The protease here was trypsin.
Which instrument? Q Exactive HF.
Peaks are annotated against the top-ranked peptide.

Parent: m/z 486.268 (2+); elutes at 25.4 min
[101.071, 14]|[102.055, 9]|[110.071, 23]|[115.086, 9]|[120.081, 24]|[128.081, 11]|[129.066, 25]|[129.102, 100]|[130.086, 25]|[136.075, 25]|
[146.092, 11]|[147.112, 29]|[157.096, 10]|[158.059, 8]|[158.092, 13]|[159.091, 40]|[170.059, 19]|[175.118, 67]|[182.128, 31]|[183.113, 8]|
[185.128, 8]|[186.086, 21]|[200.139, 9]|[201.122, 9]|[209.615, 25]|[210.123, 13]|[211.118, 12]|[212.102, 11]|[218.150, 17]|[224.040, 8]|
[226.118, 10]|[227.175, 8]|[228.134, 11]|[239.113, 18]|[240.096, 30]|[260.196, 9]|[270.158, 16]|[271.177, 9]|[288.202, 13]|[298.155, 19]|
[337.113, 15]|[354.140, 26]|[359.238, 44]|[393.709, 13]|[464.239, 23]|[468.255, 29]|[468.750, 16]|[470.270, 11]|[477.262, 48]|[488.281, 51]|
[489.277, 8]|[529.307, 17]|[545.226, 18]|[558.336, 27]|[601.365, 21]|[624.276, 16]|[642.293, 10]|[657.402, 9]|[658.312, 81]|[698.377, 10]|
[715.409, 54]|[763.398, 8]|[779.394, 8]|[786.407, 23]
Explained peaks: 175.12: y(1)+, 288.20: y(2)+, 359.24: y(3)+, 488.28: y(4)+, 601.37: y(5)+, 715.41: y(6)+, 158.09: y(1)-NH3+, 271.18: y(2)-NH3+, 470.27: y(4)-H2O+, 698.38: y(6)-NH3+, 239.11: b(2)-H2O+, 240.10: b(2)-NH3+, 354.14: b(3)-NH3+, 101.07: a(1)+, 477.26: parent-H2O++, 102.06: Imm-E
First choice: QQNLEALR - confident
Mods: none; Molecular formula: C40H70N14O14; Theoretical neutral mass: 970.5196 Da; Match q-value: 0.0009